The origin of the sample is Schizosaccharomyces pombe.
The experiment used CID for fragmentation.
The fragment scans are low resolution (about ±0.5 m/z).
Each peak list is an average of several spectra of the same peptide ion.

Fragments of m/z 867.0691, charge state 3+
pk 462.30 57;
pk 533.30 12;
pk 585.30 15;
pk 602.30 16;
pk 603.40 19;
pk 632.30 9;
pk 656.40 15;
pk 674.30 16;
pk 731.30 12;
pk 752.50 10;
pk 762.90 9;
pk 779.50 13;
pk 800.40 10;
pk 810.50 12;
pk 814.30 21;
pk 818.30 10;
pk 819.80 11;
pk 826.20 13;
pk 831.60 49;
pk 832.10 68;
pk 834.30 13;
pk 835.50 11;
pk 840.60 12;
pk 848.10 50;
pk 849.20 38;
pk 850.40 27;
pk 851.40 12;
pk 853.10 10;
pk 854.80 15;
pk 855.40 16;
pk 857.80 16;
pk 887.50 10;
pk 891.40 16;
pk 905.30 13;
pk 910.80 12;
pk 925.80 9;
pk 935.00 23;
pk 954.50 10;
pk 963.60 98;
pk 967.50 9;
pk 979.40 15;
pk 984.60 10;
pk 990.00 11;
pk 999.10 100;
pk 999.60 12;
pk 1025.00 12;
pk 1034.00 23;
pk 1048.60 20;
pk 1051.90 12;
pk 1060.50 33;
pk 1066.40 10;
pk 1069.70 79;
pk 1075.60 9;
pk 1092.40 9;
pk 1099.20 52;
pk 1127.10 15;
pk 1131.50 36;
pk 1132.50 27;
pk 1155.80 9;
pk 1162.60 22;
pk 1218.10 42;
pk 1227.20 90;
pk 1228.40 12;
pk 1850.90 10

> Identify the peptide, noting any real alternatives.
#1 DSSITVAGSSGLTDSEIEAM(ox)VADAEK, 0.99

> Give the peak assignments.
462.30 → y4
533.30 → y5
632.30 → y6
779.50 → y7
979.40 → y9
1092.40 → y10
762.90 → y14(2+)
819.80 → y15(2+)
848.10 → y16(2+)
891.40 → y17(2+)
935.00 → y18(2+)
963.60 → y19(2+)
999.10 → y20(2+)
1048.60 → y21(2+)
1099.20 → y22(2+)
1155.80 → y23(2+)
603.40 → b6
674.30 → b7
731.30 → b8
818.30 → b9
905.30 → b10
1075.60 → b12
984.60 → b20(2+)
1034.00 → b21(2+)
1069.70 → b22(2+)
1127.10 → b23(2+)
1162.60 → b24(2+)
1227.20 → b25(2+)
954.50 → y19-H2O(2+)
990.00 → y20-H2O(2+)
585.30 → b6-H2O
656.40 → b7-H2O
800.40 → b9-H2O
887.50 → b10-H2O
1025.00 → b21-H2O(2+)
1060.50 → b22-H2O(2+)
1218.10 → b25-H2O(2+)

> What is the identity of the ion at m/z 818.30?
The ion at m/z 818.30 is b9, corresponding to the first 9 residues (DSSITVAGS), charge 1+.

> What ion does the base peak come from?
mz=999.10; ion=y20(2+); description=the last 20 residues (AGSSGLTDSEIEAMVADAEK), charge 2+